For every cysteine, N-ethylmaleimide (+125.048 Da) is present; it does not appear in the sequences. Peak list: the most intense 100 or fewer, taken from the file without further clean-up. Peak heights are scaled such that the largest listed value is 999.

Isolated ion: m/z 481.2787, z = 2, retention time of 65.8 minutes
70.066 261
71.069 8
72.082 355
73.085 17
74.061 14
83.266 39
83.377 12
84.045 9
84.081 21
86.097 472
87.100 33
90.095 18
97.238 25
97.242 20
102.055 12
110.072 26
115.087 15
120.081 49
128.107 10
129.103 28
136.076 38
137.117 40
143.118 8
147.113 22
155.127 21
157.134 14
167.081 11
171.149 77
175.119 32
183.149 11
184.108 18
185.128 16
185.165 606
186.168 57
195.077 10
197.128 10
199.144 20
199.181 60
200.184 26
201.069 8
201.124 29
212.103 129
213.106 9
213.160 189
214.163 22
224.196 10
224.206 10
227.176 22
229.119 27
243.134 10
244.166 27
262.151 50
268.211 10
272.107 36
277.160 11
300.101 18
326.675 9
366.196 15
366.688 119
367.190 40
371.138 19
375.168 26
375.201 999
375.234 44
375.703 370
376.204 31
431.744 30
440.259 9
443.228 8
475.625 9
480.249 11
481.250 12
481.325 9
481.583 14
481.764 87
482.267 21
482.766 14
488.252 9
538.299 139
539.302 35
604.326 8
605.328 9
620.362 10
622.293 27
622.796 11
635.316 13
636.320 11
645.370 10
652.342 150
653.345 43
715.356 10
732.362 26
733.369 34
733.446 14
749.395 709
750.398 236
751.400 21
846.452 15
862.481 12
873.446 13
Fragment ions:
mz,ion
175.119,y1 +R
262.151,y2 +S
375.234,y3 +L
538.299,y4 +Y
652.342,y5 +N
326.675,y5^2
749.395,y6 +P
375.201,y6^2
862.481,y7 +L
431.744,y7^2
213.160,b2 +VL
635.316,y5-NH3
732.362,y6-NH3
366.196,y6-H2O^2
366.688,y6-NH3^2
185.165,a2
184.108,internal PN-CO
201.124,internal LS
212.103,internal PN
375.168,internal PNY
488.252,internal LPNY
70.066,P immonium
72.082,V immonium
86.097,L/I immonium
136.076,Y immonium
71.069,P immonium M+1
73.085,V immonium M+1
87.100,L/I immonium M+1
186.168,a2 M+1
213.106,internal PN M+1
214.163,b2 M+1
367.190,y6-NH3^2 M+1
375.703,y6^2 M+1
376.204,y6^2 M+2
539.302,y4 M+1
636.320,y5-NH3 M+1
653.345,y5 M+1
750.398,y6 M+1
751.400,y6 M+2
Peptide candidates: {"VLPNYLSR": 0.99}
Modifications: none; Matched intensity: 82%; Bond coverage: 7 of 7; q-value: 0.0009; Order not shown by the fragments: none

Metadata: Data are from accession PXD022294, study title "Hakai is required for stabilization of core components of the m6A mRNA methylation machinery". Taxonomy: Drosophila melanogaster. Experimental condition: strain: S2R+; material: cells; silac mix: Hakai knockdown (heavy) vs lacZ control knockdown (light), forward. Proteins were digested with trypsin. MS/MS on Q Exactive Plus, fragmentation by HCD.